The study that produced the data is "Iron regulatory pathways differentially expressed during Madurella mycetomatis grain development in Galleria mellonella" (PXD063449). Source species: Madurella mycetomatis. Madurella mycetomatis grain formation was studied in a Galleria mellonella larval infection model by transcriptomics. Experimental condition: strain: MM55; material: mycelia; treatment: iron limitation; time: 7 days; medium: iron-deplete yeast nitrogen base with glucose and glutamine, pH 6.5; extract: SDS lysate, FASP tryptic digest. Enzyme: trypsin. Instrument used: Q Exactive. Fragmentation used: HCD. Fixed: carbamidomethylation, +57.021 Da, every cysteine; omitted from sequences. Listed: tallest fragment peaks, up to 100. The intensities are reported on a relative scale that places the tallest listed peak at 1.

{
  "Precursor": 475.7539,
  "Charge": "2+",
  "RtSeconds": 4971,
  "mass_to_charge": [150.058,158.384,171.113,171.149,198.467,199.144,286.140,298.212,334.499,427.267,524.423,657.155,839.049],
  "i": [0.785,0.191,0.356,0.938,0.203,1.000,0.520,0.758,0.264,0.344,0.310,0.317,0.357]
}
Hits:
#1 VVVAIGDFM (0.55)
#2 anything else (0.45)
Observed mass: 949.493 Da
Fragment assignments:
ion	m/z
b(2)	199.144
a(2)	171.149
y(1)	150.058
b(3)	298.212
internal IGD	286.140
internal VA	171.113